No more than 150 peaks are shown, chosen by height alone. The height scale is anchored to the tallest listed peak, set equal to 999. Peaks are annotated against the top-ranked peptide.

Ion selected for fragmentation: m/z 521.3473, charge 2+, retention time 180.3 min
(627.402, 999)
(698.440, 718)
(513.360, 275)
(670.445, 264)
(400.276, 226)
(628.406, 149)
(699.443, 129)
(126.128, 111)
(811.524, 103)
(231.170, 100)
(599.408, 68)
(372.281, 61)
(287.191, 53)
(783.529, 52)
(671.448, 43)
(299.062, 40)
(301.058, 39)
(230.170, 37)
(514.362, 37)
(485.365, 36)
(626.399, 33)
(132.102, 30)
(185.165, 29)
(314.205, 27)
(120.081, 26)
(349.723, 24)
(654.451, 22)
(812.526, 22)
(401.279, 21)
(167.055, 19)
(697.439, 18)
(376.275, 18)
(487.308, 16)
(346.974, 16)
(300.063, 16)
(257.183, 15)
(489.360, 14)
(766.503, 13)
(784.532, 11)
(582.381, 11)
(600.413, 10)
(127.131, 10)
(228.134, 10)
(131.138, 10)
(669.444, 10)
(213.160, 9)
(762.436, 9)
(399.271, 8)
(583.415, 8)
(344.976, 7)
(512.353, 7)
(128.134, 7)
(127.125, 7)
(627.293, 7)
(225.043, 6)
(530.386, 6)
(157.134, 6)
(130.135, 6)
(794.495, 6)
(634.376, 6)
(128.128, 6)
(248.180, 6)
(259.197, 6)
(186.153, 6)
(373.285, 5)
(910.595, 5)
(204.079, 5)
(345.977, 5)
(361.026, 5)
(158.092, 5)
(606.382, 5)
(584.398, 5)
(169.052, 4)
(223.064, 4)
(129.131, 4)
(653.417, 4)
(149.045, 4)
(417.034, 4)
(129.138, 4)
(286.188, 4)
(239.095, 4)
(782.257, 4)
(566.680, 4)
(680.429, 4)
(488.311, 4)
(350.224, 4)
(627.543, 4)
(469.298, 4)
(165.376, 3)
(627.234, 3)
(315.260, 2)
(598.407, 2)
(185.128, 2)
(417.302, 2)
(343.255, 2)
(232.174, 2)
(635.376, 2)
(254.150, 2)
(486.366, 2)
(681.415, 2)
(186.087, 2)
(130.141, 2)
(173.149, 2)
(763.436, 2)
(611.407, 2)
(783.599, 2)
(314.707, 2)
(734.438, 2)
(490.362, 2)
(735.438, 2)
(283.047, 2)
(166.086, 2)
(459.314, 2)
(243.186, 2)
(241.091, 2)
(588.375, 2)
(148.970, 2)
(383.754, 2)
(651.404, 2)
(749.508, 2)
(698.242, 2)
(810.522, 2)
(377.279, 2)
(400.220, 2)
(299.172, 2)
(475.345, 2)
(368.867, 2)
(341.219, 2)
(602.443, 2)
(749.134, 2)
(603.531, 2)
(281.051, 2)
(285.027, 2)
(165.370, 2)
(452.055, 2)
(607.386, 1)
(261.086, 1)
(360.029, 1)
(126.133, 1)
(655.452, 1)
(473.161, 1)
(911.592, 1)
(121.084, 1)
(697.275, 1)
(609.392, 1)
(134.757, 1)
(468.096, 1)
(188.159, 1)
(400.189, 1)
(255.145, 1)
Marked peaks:
132.102,y1 +I
231.170,y2 +V
287.191,b1 +[+229.1629]-G
400.276,b2 +L
513.360,b3 +L
627.402,b4 +N
698.440,b5 +A
811.524,b6 +I
910.595,b7 +V
213.160,y2-H2O
609.392,b4-H2O
680.429,b5-H2O
681.415,b5-NH3
794.495,b6-NH3
259.197,a1
372.281,a2
485.365,a3
599.408,a4
670.445,a5
783.529,a6
157.134,internal-AI-CO
158.092,internal-NA-CO
185.128,internal-AI
186.087,internal-NA
228.134,internal-LN
299.172,internal-LNA
341.219,internal-LLN
230.170,tag ion
126.128,tag reporter
126.133,tag reporter
127.125,tag reporter
127.131,tag reporter
128.128,tag reporter
128.134,tag reporter
129.131,tag reporter
129.138,tag reporter
130.135,tag reporter
130.141,tag reporter
131.138,tag reporter
232.174,y2 isotope
373.285,a2 isotope
401.279,b2 isotope
486.366,a3 isotope
514.362,b3 isotope
600.413,a4 isotope
628.406,b4 isotope
671.448,a5 isotope
699.443,b5 isotope
784.532,a6 isotope
812.526,b6 isotope
911.592,b7 isotope
Candidate: [+229.1629]-GLLNAIVI
Chance of being right: 99%
Other candidates: none close
Modified residues: a TMT 6/10/11-plex tag on the N-terminus
Chemical formula: C46[13C]4H89N10[15N]O12
Monoisotopic mass: 1040.6797 Da
Precursor error: +0.4 ppm
Explained intensity: 85%
Cleavages seen: 7 of 7
Protein: Ornithine aminotransferase, mitochondrial (OAT, P04181)
Order taken from the database: none

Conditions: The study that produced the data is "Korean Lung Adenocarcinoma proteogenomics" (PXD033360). The sample comes from Homo sapiens. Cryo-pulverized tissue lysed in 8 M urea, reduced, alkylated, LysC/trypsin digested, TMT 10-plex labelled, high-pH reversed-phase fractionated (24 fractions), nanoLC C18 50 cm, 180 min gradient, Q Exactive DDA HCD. Experimental condition: material: lung tissue; clinical group: never-smoker lung adenocarcinoma without EGFR or ALK alteration; extract: tryptic peptides, high-pH reversed-phase fraction, global proteome; fraction: 1. Enzymatic digestion was performed using trypsin. The spectra come from Q Exactive, and fragmentation was by HCD.